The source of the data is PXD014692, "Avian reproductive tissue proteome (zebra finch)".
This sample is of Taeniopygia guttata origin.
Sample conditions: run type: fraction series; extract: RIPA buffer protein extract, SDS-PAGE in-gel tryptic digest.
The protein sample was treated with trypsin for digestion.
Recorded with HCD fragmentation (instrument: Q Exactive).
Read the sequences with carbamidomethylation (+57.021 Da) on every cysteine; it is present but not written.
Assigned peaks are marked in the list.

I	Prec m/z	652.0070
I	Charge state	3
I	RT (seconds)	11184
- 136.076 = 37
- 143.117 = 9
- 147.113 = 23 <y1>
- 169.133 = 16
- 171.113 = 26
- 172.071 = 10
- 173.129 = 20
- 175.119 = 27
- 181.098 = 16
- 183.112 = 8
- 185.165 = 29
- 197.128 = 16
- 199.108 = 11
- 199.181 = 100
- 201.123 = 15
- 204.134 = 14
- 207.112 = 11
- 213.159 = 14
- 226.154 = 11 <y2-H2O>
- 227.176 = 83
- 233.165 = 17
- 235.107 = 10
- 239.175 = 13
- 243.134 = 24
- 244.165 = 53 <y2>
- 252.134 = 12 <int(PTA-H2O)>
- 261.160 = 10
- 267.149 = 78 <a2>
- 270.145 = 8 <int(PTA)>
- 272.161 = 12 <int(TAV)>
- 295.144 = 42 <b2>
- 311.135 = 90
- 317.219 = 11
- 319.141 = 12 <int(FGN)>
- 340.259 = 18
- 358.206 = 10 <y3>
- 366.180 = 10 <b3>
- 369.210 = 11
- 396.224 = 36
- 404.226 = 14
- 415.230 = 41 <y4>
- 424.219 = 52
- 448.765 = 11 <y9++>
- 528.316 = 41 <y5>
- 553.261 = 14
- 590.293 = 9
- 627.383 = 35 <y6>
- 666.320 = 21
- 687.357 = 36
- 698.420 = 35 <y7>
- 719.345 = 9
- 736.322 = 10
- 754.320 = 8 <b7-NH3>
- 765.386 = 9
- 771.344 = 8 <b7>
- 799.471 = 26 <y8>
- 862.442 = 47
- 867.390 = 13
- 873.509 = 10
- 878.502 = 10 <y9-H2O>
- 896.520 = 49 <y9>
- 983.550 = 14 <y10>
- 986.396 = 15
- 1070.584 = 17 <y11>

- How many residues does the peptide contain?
  Number of residues: 19.

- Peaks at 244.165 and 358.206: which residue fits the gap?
  Gap of 114.041 observed, consistent with residue mass 114.043 for asparagine (N).

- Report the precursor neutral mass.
  In daltons, 1952.999, from (m/z − 1.00728) × 3.

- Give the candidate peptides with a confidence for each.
  FFASFGNLSSPTAVLGNPK (secure, 99%)

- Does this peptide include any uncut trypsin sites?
  It has none.

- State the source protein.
  Hemoglobin subunit beta (LOC100222646, A0A674HT86), residues 201 to 219; it is shared, with other genes numbering 1.